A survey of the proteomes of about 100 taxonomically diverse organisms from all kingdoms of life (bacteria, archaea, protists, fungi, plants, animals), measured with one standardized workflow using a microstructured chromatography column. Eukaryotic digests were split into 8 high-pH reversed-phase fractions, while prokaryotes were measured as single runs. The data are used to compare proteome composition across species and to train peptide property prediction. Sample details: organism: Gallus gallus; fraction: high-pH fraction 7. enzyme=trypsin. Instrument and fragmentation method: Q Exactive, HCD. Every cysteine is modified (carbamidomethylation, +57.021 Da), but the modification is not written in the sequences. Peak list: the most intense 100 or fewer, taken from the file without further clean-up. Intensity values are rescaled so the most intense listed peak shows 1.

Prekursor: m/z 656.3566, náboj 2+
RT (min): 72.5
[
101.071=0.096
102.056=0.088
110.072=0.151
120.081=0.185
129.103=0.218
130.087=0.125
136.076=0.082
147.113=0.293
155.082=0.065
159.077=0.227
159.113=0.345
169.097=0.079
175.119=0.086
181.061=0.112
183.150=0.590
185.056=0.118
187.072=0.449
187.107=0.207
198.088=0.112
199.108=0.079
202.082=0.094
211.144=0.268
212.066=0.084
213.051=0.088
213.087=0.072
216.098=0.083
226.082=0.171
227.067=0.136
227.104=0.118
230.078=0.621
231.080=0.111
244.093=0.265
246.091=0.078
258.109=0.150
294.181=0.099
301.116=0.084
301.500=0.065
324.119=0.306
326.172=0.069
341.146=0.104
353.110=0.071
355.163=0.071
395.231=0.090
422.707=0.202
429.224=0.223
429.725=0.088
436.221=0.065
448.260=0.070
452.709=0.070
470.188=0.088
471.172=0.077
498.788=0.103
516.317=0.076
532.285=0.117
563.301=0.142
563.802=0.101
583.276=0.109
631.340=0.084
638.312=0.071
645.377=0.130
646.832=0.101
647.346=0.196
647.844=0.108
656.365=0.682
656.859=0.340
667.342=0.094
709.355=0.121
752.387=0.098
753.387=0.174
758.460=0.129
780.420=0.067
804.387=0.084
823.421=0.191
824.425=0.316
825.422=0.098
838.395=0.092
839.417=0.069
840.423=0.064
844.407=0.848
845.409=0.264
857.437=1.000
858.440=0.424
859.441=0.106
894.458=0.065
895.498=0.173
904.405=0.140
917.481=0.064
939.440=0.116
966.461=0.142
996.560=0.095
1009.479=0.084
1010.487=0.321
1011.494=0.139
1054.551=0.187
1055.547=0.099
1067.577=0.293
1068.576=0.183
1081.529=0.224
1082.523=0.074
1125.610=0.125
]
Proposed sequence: SVETHIIHTFK [very strong]
Mods: none
Chemical formula: C60H94N16O17
Monoisotopic mass: 1310.6983 Da
Share of listed intensity explained: 21%
Bonds covered: 9 of 10
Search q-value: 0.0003
Measured neutral mass: 1310.699 Da
Order taken from the database: S1-V2
Fragment matches: 147.113 y1, 294.181 y2, 395.231 y3, 532.285 y4, 645.377 y5, 758.460 y6, 895.498 y7, 448.260 y7++, 996.560 y8, 498.788 y8++, 1125.610 y9, 563.301 y9++, 187.107 b2, 667.342 b6, 780.420 b7, 917.481 b8, 129.103 y1-H2O, 130.087 y1-NH3, 169.097 b2-H2O, 159.113 a2, 647.346 p-H2O++, 102.056 imm(E), 110.072 imm(H), 120.081 imm(F), 563.802 y9++ isotope, 647.844 p-H2O++ isotope